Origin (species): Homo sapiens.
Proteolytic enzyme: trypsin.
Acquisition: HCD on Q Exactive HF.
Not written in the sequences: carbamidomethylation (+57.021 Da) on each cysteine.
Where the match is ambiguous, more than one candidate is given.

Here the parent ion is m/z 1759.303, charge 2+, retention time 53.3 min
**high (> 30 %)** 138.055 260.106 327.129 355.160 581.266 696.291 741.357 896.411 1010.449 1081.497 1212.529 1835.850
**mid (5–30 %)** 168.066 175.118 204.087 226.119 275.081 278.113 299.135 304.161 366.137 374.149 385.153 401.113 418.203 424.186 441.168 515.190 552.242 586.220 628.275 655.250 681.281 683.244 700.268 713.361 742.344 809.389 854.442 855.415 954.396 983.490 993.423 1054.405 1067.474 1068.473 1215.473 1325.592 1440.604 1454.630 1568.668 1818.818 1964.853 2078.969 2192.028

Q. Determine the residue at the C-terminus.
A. Arginine (R).

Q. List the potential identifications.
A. VCNPDNPQECLLLEPGLNEIMANSLDYNER (confident, 99%)

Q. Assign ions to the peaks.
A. 175.118 y1, 226.119 internal PQ, 260.106 b2, 275.081 internal CN, 278.113 internal YN, 304.161 y2, 327.129 internal NPD, 355.160 internal PQE, 374.149 b3, 418.203 y3, 441.168 internal NPDN, 515.190 internal PQEC, 552.242 internal PDNPQ, 581.266 y4, 586.220 b5, 628.275 internal PQECL, 681.281 internal PDNPQE, 683.244 b6-NH3, 696.291 y5, 700.268 b6, 741.357 internal PQECLL, 809.389 y6, 896.411 y7, 993.423 y8-NH3, 1010.449 y8, 1054.405 b9, 1081.497 y9, 1212.529 y10, 1325.592 y11, 1440.604 b12, 1454.630 y12, 1818.818 b16-H2O, 1835.850 y16

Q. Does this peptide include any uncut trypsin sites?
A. No.

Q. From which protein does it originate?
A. Angiotensin-converting enzyme 2 (ACE2, Q9BYF1), residues 132 to 161.